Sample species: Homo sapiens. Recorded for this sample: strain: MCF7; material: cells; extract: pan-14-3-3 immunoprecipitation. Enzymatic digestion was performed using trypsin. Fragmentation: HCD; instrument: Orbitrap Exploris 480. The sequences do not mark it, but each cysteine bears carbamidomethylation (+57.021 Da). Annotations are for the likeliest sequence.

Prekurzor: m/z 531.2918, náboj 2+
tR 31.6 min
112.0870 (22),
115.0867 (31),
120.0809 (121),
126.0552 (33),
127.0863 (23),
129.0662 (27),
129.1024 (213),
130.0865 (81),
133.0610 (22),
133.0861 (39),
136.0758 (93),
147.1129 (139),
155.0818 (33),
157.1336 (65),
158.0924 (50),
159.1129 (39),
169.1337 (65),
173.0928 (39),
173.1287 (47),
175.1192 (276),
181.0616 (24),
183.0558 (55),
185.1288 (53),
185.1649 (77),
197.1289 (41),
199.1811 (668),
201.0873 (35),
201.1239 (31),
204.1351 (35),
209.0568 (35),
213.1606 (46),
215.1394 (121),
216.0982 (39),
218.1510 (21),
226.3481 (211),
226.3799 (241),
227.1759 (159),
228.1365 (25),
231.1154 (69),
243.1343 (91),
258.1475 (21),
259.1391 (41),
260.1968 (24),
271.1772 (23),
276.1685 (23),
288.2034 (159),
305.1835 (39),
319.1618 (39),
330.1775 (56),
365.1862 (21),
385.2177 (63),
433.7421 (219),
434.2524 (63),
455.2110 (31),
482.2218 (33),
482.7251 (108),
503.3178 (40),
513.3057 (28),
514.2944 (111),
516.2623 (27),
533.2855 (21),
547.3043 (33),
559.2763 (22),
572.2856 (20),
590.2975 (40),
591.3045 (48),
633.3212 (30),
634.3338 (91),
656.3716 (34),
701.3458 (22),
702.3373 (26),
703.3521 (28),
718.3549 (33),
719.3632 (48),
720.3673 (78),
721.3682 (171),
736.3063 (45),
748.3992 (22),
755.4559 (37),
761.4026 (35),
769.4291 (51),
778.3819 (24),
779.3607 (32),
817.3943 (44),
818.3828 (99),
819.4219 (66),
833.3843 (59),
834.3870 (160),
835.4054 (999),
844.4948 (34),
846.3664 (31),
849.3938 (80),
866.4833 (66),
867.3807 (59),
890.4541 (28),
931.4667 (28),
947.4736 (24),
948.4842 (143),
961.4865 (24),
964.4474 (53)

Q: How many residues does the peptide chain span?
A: 9 residues in total.

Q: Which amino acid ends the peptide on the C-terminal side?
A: Arginine (R).

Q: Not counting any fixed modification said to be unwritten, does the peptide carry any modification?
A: None.

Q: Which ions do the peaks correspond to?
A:
  175.1192 y1 +R
  547.3043 y4 +CLV
  634.3338 y5 +S
  721.3682 y6 +S
  835.4054 y7 +N
  948.4842 y8 +I
  227.1759 b2 +LI
  158.0924 y1-NH3
  703.3521 y6-H2O
  817.3943 y7-H2O
  818.3828 y7-NH3
  931.4667 y8-NH3
  199.1811 a2
  112.0870 imm(R-NH3)

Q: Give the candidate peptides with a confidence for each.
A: LINSSCLVR
Match confidence: strong, 95%

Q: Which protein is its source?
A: Protein GREB1 (GREB1, Q4ZG55), residues 1050 to 1058.

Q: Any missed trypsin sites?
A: No missed sites.